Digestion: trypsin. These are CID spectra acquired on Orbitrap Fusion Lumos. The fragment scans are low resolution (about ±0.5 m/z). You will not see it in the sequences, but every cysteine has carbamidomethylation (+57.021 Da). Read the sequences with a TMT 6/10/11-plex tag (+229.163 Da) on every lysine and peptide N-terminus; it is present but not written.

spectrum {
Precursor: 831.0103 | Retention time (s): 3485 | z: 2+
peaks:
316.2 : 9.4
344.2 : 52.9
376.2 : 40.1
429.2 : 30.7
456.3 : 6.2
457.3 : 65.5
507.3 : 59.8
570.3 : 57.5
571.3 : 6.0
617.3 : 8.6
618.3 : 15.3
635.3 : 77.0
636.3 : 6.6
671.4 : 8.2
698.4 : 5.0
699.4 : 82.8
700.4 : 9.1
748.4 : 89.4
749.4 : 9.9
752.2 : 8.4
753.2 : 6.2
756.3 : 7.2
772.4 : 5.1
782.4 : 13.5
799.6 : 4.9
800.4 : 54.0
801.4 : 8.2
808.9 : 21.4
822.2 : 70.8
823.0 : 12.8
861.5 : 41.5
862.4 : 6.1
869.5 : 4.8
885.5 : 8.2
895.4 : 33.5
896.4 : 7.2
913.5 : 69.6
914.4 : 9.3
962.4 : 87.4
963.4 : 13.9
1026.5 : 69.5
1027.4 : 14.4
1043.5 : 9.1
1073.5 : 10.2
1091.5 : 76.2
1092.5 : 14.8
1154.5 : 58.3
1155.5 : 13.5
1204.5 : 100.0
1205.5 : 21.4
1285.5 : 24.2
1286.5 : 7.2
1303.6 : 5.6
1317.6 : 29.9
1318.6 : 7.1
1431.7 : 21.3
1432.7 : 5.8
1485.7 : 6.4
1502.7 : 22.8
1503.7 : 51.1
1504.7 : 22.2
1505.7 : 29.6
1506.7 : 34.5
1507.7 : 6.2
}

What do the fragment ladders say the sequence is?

With a charge of 2+, the precursor at m/z 831.0103 amounts to 1660.006 Da as a neutral molecule.

Stepping through the y ions from the C-terminus, beginning from water plus a proton (19.018):
y1 376.2: +357.2 = K(+229.16)
y2 507.3: +131.1 = M
y3 635.3: +128.0 = Q
y4 748.4: +113.1 = L/I
y5 861.5: +113.1 = L/I
y6 962.4: +100.9 = T
y7 1091.5: +129.1 = E
y8 1204.5: +113.0 = L/I
y9 1317.6: +113.1 = L/I
Taking the last y ion from MH+ leaves 343.4 = N with the terminal +229.16

b series, read from the N-terminus, beginning at a proton (1.007):
b1 344.2: +343.2 = N with the terminal +229.16
b2 457.3: +113.1 = L/I
b3 570.3: +113.0 = L/I
b4 699.4: +129.1 = E
b5 800.4: +101.0 = T
b6 913.5: +113.1 = L/I
b7 1026.5: +113.0 = L/I
b8 1154.5: +128.0 = Q
b9 1285.5: +131.0 = M
Whole peptide (MH+, less water) minus the last b ion: 357.5 = K(+229.16)

The peptide matched here is NILETLLQMK; its mass is calculated as 1660.000 Da. Note that the steps do not separate L from I.

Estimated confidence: confident
Peak labels:
316.2  a1
344.2  b1
376.2  y1
429.2  a2
457.3  b2
507.3  y2
570.3  b3
571.3  b3 iso1
617.3  y3-18
618.3  y3-17
635.3  y3
636.3  y3 iso1
671.4  a4
699.4  b4
700.4  b4 iso1
748.4  y4
749.4  y4 iso1
772.4  a5
782.4  b5-18
800.4  b5
801.4  b5 iso1
822.2  precursor-18^2
861.5  y5
862.4  y5 iso1
885.5  a6
895.4  b6-18
913.5  b6
914.4  b6 iso1
962.4  y6
963.4  y6 iso1
1026.5  b7
1027.4  b7 iso1
1073.5  y7-18
1091.5  y7
1092.5  y7 iso1
1154.5  b8
1155.5  b8 iso1
1204.5  y8
1205.5  y8 iso1
1285.5  b9
1286.5  b9 iso1
1317.6  y9
1318.6  y9 iso1